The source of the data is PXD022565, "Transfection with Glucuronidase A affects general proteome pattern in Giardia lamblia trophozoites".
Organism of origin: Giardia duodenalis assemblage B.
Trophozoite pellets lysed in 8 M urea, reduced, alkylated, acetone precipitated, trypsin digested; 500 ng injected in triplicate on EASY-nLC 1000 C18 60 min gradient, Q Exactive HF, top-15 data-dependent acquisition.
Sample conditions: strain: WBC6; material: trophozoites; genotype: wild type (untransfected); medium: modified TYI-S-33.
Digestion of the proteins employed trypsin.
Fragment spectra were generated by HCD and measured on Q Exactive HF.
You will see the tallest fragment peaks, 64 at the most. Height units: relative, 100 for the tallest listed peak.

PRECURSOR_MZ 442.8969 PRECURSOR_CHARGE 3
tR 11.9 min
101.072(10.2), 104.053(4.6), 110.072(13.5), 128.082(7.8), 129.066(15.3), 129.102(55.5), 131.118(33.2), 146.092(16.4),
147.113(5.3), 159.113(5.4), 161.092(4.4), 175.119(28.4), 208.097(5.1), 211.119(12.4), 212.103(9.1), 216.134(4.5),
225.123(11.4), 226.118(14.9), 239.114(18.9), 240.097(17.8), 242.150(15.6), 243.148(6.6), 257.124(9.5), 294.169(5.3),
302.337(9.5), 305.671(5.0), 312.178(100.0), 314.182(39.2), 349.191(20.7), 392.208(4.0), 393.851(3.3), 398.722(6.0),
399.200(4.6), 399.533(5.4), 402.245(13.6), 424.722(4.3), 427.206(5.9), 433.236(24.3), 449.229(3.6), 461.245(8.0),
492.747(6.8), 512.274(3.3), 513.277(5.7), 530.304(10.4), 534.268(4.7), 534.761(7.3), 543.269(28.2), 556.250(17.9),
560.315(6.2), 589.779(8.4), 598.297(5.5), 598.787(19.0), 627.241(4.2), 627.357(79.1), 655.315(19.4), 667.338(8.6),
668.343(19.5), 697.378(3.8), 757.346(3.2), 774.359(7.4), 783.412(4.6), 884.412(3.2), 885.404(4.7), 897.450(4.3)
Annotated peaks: 175.119 [y1] | 312.178 [y2] | 427.206 [y3] | 556.250 [y4] | 655.315 [y5] | 783.412 [y6] | 392.208 [y6(2+)] | 897.450 [y7] | 449.229 [y7(2+)] | 492.747 [y8(2+)] | 543.269 [y9(2+)] | 242.150 [b2] | 294.169 [y2-18] | 534.268 [y9-18(2+)] | 534.761 [y9-17(2+)] | 598.297 [y10-18(2+)] | 598.787 [y10-17(2+)] | 225.123 [b2-17] | 101.072 [Q immonium] | 110.072 [H immonium]
Best match: LQTSNKVEDHR (prob. 0.99)
Elemental formula: C54H91N19O20 | Precursor error: +0.1 ppm | Backbone bonds with an ion: 9 of 10 | Source protein: Beta adaptin (QR46_1580, A0A132NWF1) | Protein positions: 23-33 | Organism: Giardia duodenalis | Precursor neutral mass: 1325.669 Da | Order not fixed by the main ion series: L1-Q2